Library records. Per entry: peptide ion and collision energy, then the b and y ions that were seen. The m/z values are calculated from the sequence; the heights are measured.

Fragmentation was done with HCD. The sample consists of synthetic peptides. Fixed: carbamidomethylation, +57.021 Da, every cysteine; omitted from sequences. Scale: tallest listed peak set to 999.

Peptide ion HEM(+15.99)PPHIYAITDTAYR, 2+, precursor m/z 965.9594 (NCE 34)
175.119 266 y1
267.109 443 b2
414.144 296 b3
510.267 603 y4
662.338 155 y11++
710.865 169 y12++
726.342 151 y6
759.391 870 y13++
832.909 144 y14++
839.426 151 y7
858.393 66 b7
910.463 317 y8
1073.526 977 y9
1186.610 417 y10
1205.577 37 b10
1306.625 55 b11
1323.669 223 y11
1420.722 650 y12
1517.775 999 y13

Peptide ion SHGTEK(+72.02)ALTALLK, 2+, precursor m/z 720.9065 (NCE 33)
147.113 438 y1
225.098 999 b2
260.197 297 y2
282.120 188 b3
373.281 119 y3
383.167 74 b4
392.185 67 b7++
444.318 107 y4
499.251 111 b9++
512.210 39 b5
534.770 63 b10++
545.366 94 y5
677.390 184 y12++
712.326 132 b6
729.487 86 y7
783.363 173 b7
896.447 420 b8
929.603 92 y8
997.495 65 b9
1058.646 69 y9
1068.532 335 b10
1159.693 113 y10
1181.616 95 b11
1216.715 538 y11

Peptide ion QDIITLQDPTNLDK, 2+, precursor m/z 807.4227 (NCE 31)
147.113 173 y1
244.093 882 b2
262.140 182 y2
357.177 999 b3
375.224 111 y3
470.261 58 b4
489.267 99 y4
571.309 54 b5
590.314 73 y5
684.393 23 b6
687.367 841 y6
802.394 226 y7
812.451 4 b7
930.453 138 y8
1043.537 261 y9
1144.584 491 y10
1257.668 292 y11
1370.753 37 y12
1485.780 14 y13

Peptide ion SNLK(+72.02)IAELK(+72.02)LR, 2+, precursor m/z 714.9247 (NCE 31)
175.119 250 y1
202.082 701 b2
288.203 109 y2
315.166 305 b3
401.245 38 y6++
457.787 13 y7++
488.319 151 y3
515.282 243 b4
557.845 47 y8++
601.403 208 y4
614.387 24 y9++
628.366 69 b5
671.409 5 y10++
699.404 7 b6
730.446 209 y5
801.483 999 y6
828.446 10 b7
914.567 983 y7
1114.683 346 y8
1227.767 77 y9

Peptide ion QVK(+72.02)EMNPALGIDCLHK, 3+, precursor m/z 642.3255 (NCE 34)
147.113 185 y1
228.134 108 b2
279.150 28 b4++
284.172 364 y2
344.670 27 b5++
397.256 73 y3
401.692 182 b6++
421.713 26 y7++
428.250 122 b3
450.218 95 b7++
557.293 441 b4
688.333 187 b5
802.376 999 b6
898.955 47 y15++
970.466 71 b8
1368.683 20 b12

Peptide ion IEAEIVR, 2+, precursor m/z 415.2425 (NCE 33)
175.119 296 y1
243.134 183 b2
274.187 70 y2
314.171 112 b3
387.271 187 y3
443.214 22 b4
516.314 121 y4
587.351 999 y5
716.394 646 y6

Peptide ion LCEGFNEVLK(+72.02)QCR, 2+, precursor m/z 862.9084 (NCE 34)
175.119 816 y1
460.186 448 b4
1322.652 999 y10
1550.698 95 b12

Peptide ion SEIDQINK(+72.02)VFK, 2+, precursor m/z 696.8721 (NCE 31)
147.113 190 y1
217.082 999 b2
294.181 259 y2
330.166 111 b3
354.208 31 y5++
393.250 145 y3
410.750 22 y6++
445.193 53 b4
474.779 18 y7++
550.285 11 b9++
573.251 74 b5
588.835 20 y9++
593.366 95 y4
686.336 13 b6
707.409 360 y5
820.493 272 y6
948.551 208 y7
1000.495 4 b8
1063.578 555 y8
1176.662 168 y9
1246.631 6 b10
1305.705 1 y10

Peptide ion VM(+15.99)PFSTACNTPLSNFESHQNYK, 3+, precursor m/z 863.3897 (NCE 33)
147.113 273 y1
247.111 687 b2
310.176 132 y2
424.219 245 y3
491.232 51 b4
552.278 191 y4
627.281 77 y10++
689.337 251 y5
732.349 290 y12++
750.349 182 b7
776.369 380 y6
782.873 55 y13++
905.411 230 y7
1052.480 204 y8
1166.522 221 y9
1253.555 450 y10
1366.639 126 y11
1463.691 999 y12
1564.739 114 y13
1678.782 80 y14

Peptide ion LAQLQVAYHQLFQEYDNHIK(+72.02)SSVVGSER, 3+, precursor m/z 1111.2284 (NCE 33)
175.119 533 y1
185.128 222 b2
313.187 642 b3
448.215 232 y4
547.283 327 y5
820.416 684 y8
831.908 243 y14++
1020.532 999 y9
1133.616 874 y10
1223.093 274 y20++
1340.144 251 y22++
1384.718 339 y12
1662.808 369 y14

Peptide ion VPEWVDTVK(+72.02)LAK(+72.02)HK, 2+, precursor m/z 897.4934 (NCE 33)
147.113 118 y1
197.128 413 b2
284.172 432 y2
326.171 456 b3
484.288 341 y3
512.250 532 b4
555.325 393 y4
592.338 84 y9++
611.319 125 b5
641.872 24 y10++
668.409 311 y5
726.346 99 b6
734.912 148 y11++
827.393 57 b7
847.959 395 y13++
868.525 459 y6
926.462 52 b8
967.594 195 y7
1068.641 370 y8
1126.578 33 b9
1183.668 999 y9
1282.737 638 y10
1310.699 26 b11
1468.816 294 y11
1597.858 178 y12
1694.911 29 y13

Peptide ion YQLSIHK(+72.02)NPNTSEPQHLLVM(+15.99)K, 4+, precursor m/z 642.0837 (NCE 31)
147.113 837 y1
292.129 999 b2
294.148 365 y2
378.725 150 y6++
385.205 76 b9+++
393.217 75 y3
405.213 147 b3
471.756 90 b7++
491.281 300 y8++
492.245 56 b4
503.929 170 y13+++
506.301 169 y4
528.927 15 b13+++
561.278 52 b14+++
599.318 284 y10++
605.329 38 b5
608.649 42 y15+++
619.385 147 y5
634.325 470 b10++
649.842 31 y11++
654.335 237 y16+++
706.864 56 y12++
721.041 31 y18+++
755.390 636 y13++
756.444 322 y6
758.735 111 y19+++
792.886 56 b13++
801.421 136 y20+++
841.413 10 b14++
884.502 32 y7
912.470 97 y15++
980.999 158 y16++
981.555 365 y8
1056.547 114 b8
1081.057 33 y18++
1110.598 22 y9
1137.599 32 y19++

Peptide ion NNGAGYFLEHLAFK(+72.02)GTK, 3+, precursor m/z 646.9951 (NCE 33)
147.113 209 y1
229.093 631 b2
248.160 155 y2
286.115 289 b3
305.182 470 y3
357.152 40 b4
487.277 422 y8++
505.298 391 y4
551.798 161 y9++
608.340 313 y10++
652.366 531 y5
681.874 771 y11++
723.404 999 y6
763.406 269 y12++
791.917 914 y13++
827.435 243 y14++
836.488 785 y7
855.946 469 y15++
896.936 15 b16++
912.968 37 y16++
973.547 903 y8
1102.589 689 y9
1215.673 402 y10
1362.742 247 y11
1525.805 13 y12
1582.826 21 y13

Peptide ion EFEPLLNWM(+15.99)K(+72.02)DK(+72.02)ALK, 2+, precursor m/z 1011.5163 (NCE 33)
147.113 798 y1
260.197 420 y2
277.118 542 b2
331.234 315 y3
531.350 632 y4
616.298 194 b5
646.377 579 y5
808.939 535 y12++
846.493 771 y6
993.529 691 y7
1179.608 636 y8
1293.651 999 y9
1406.735 585 y10
1616.872 357 y12